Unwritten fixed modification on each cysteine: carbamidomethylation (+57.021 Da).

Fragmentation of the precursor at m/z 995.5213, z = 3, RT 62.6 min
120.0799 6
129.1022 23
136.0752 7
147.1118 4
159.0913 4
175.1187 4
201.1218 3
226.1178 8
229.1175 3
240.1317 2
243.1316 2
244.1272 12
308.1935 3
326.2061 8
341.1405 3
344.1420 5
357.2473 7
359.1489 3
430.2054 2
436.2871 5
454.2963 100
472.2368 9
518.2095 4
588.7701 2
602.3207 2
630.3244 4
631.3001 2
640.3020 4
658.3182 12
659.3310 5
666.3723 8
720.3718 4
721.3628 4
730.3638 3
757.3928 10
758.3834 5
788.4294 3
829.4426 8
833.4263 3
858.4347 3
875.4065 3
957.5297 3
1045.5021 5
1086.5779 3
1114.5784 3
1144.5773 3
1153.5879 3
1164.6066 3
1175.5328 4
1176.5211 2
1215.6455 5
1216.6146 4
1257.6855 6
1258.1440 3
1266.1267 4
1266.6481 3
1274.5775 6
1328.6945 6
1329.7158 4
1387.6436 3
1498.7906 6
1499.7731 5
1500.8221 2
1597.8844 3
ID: IDDKWVTDSDVIVGILEEKYPDPPLK
Confidence: firm
Formula: C137H214N30O44 | Share of listed intensity explained: 70% | Organism: Arabidopsis thaliana | Neutral mass: 2983.542 Da | Order not shown by the fragments: I1-D2, D8-D10, G14-I15, P21-D22, P24-L25
Peaks accounted for: 129.1022: y1-H2O+, 136.0752: Imm-Y, 147.1118: y1+, 159.0913: Imm-W, 201.1218: a2+, 229.1175: b2+, 243.1316: int LE, 244.1272: int DK, 308.1935: int PPL, 344.1420: b3+, 357.2473: y3+, 430.2054: int DKW, 436.2871: y4-H2O+, 454.2963: y4+, 472.2368: b4+, 630.3244: a5+, 640.3020: b5-H2O+, 658.3182: b5+, 666.3723: y6+, 757.3928: b6+, 829.4426: y7+, 858.4347: b7+, 957.5297: y8+, 1086.5779: y9+, 1114.5784: y20++, 1175.5328: b10+, 1215.6455: y10+, 1266.1267: b22++, 1274.5775: b11+, 1328.6945: y11+, 1387.6436: b12+, 1498.7906: y13+, 1597.8844: y14+

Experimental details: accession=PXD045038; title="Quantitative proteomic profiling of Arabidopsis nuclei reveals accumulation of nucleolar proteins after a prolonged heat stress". organism=Arabidopsis thaliana. Cleaved with trypsin. Mass spectrometer: Q Exactive Plus.